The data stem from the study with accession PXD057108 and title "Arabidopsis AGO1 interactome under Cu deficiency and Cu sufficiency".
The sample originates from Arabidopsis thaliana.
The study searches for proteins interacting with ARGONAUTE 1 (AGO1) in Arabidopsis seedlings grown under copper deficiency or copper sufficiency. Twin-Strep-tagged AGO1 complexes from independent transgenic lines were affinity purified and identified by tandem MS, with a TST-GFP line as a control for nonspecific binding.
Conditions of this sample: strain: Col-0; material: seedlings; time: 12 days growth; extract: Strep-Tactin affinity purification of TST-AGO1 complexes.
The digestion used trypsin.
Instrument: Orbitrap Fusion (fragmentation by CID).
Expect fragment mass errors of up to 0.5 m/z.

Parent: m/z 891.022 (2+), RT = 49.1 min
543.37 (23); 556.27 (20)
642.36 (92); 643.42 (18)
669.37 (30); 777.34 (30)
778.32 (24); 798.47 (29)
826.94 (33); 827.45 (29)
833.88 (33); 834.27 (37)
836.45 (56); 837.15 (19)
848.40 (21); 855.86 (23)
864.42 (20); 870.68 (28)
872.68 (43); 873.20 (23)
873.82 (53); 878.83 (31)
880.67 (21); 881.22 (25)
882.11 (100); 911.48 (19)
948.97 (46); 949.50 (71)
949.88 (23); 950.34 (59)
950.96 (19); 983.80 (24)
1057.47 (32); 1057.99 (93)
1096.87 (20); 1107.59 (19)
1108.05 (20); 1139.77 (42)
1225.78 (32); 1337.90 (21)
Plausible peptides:
1. KPAMKEIIIDVPLASR (confidence 99%)
Modifications: none | Formula: C80H141N21O22S | Share of listed intensity explained: 34% | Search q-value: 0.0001 | Precursor neutral mass: 1780.029 Da | Order taken from the database: P2-K5, I9-D10, P12-R16
Peak annotations: 543.37 (y5); 642.36 (y6); 870.68 (y8); 983.80 (y9); 1096.87 (y10); 1225.78 (y11); 826.94 (y15 2+); 556.27 (b5); 798.47 (b7); 911.48 (b8); 1139.77 (b10); 882.11 (parent-H2O 2+); 643.42 (y6 M+1)